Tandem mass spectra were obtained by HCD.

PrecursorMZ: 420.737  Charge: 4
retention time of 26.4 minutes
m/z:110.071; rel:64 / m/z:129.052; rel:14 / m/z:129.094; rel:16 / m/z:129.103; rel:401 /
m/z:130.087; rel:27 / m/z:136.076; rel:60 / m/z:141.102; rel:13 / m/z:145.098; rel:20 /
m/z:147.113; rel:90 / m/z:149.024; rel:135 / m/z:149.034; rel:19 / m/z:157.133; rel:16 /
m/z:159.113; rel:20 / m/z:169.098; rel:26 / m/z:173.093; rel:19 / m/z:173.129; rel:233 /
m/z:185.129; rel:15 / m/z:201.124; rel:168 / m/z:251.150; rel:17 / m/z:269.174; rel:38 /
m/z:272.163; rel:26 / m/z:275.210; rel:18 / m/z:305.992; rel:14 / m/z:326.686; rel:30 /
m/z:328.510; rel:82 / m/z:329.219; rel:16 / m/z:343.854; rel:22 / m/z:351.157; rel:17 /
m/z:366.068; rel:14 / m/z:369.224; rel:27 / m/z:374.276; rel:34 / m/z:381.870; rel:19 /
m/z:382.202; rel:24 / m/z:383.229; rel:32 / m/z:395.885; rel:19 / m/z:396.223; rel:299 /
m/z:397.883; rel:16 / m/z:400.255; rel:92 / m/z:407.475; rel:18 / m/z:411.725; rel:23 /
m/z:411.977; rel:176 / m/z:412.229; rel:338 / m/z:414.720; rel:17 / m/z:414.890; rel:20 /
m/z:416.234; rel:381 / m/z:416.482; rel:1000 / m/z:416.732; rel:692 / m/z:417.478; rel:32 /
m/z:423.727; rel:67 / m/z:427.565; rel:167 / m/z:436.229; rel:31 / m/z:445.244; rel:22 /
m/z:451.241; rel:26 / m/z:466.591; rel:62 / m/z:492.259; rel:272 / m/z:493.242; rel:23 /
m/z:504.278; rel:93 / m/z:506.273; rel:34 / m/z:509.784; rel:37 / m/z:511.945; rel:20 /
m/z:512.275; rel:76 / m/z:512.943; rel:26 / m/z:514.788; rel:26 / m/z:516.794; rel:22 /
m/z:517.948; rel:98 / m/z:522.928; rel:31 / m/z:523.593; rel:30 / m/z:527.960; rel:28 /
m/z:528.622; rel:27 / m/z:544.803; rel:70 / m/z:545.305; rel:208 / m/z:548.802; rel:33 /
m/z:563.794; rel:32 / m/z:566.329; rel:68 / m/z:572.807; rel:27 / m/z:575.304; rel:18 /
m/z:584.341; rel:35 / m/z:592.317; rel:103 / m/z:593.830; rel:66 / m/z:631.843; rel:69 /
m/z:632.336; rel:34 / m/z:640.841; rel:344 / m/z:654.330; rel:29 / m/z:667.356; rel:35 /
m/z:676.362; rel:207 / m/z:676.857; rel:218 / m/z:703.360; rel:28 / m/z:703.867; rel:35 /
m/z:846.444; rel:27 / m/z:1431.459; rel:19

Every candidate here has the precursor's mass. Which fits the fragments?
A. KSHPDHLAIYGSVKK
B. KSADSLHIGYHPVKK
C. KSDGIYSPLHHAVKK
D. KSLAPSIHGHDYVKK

(D)

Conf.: very high
Explained peaks:
147.113 → y1
275.210 → y2
374.276 → y3
269.174 → y4(2+)
326.686 → y5(2+)
846.444 → y7
423.727 → y7(2+)
492.259 → y8(2+)
328.510 → y8(3+)
548.802 → y9(2+)
592.317 → y10(2+)
640.841 → y11(2+)
427.565 → y11(3+)
676.362 → y12(2+)
451.241 → y12(3+)
517.948 → y14(3+)
329.219 → b3
400.255 → b4
584.341 → b6
514.788 → b10(2+)
381.870 → b11(3+)
436.229 → b12(3+)
703.360 → b13(2+)
511.945 → b14(3+)
129.103 → y1-H2O
130.087 → y1-NH3
414.720 → y7-H2O(2+)
631.843 → y11-H2O(2+)
632.336 → y11-NH3(2+)
667.356 → y12-H2O(2+)
383.229 → b4-NH3
566.329 → b6-H2O
506.273 → b10-NH3(2+)
563.794 → b11-NH3(2+)
416.234 → parent-H2O(4+)
416.482 → parent-NH3(4+)
141.102 → AP-CO internal
157.133 → LA-CO internal
169.098 → AP internal
173.129 → SL-CO internal
185.129 → LA internal
201.124 → SL internal
251.150 → IH internal
272.163 → SLA internal
110.071 → H immonium
136.076 → Y immonium
382.202 → b11(3+) iso1
416.732 → parent-NH3(4+) iso1
703.867 → b13(2+) iso1